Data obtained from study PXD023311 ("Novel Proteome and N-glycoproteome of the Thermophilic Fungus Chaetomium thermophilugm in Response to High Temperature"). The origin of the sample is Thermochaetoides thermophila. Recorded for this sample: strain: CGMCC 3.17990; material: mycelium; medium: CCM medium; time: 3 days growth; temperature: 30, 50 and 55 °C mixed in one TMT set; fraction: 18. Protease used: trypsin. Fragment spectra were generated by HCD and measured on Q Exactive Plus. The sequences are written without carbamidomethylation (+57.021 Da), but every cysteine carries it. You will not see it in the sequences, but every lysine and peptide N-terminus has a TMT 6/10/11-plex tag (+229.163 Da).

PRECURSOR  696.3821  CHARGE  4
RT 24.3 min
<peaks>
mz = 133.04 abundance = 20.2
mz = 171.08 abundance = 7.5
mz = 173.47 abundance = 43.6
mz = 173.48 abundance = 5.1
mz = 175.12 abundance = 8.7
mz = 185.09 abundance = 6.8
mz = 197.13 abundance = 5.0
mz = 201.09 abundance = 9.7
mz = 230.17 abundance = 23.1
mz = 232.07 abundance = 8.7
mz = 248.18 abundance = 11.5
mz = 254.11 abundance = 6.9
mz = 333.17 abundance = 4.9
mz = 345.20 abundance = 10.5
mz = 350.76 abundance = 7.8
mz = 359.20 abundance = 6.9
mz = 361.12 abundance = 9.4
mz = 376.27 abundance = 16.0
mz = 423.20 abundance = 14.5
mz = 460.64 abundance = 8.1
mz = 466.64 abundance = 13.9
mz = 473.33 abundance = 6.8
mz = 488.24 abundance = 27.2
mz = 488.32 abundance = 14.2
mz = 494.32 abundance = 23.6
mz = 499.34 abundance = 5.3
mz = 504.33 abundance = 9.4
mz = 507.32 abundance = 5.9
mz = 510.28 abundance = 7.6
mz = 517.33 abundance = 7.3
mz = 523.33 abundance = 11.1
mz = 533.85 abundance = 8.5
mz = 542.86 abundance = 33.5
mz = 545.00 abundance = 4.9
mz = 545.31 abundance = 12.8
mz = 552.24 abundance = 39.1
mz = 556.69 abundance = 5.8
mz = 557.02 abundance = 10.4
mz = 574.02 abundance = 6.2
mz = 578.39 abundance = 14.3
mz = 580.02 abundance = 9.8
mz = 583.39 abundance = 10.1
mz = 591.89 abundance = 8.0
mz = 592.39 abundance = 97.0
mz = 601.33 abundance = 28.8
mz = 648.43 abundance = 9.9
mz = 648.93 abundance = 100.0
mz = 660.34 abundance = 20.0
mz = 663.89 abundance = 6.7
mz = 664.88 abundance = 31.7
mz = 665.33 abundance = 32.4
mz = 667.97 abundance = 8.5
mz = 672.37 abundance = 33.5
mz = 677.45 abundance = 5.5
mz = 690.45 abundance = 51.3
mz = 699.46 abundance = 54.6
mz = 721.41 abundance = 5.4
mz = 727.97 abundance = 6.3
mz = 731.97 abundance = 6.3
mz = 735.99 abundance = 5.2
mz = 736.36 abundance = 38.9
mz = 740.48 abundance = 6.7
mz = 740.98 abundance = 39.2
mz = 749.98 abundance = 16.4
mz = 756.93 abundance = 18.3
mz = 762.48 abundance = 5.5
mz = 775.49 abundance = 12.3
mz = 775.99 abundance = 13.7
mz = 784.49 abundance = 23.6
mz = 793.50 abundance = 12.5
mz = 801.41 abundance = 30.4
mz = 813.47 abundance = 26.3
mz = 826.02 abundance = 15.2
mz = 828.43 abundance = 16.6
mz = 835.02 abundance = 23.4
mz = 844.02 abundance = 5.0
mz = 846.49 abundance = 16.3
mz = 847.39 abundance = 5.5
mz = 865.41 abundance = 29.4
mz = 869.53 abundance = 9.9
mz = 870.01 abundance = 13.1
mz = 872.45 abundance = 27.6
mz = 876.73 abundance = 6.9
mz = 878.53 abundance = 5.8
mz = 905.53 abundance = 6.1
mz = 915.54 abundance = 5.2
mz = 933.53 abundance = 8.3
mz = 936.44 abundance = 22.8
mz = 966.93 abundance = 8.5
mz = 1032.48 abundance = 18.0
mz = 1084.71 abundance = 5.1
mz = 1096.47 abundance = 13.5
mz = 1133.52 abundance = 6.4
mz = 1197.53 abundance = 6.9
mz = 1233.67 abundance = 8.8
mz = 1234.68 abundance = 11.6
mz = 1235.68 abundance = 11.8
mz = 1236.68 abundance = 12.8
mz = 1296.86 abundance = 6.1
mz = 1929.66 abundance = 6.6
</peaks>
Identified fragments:
- imm C(cam), 133.04
- y1, 175.12
- internal PV, 197.13
- internal AE, 201.09
- tag ion, 230.17
- internal CA, 232.07
- y5(2+), 333.17
- b2(2+), 350.76
- y3-CH4SO, 359.20
- internal CAE, 361.12
- y3, 423.20
- y4-CH4SO, 488.24
- b5(2+), 499.34
- b6-H2O(2+), 533.85
- b6(2+), 542.86
- y4, 552.24
- b7-H2O(2+), 583.39
- b7(2+), 592.39
- y5-CH4SO, 601.33
- b8(2+), 648.93
- y5, 665.33
- y6-CH4SO, 672.37
- b9-H2O(2+), 690.45
- b9(2+), 699.46
- y6, 736.36
- b10-H2O(2+), 740.98
- b10(2+), 749.98
- b11-H2O(2+), 784.49
- b11(2+), 793.50
- y7-CH4SO, 801.41
- b12-H2O(2+), 835.02
- b12(2+), 844.02
- y7-H2O, 847.39
- y7, 865.41
- y8-CH4SO, 872.45
- y8, 936.44
- y9-CH4SO, 1032.48
- b6, 1084.71
- y9, 1096.47
- y10-CH4SO, 1133.52
- y10, 1197.53
- b8, 1296.86
Proposed peptides:
  LKPVTSVLTTSTCAEAIETM(+15.99)R | very strong
Theoretical neutral mass: 2781.5022 Da | Error: -1.0 ppm | Matched intensity: 60% | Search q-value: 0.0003 | From protein: Cystathionine beta-synthase (CTHT_0022050, G0S402) | Protein's organism: Chaetomium thermophilum | Precursor neutral mass: 2781.499 Da | Residues whose order the peaks leave open: L1-K2, P3-T5, T19-M20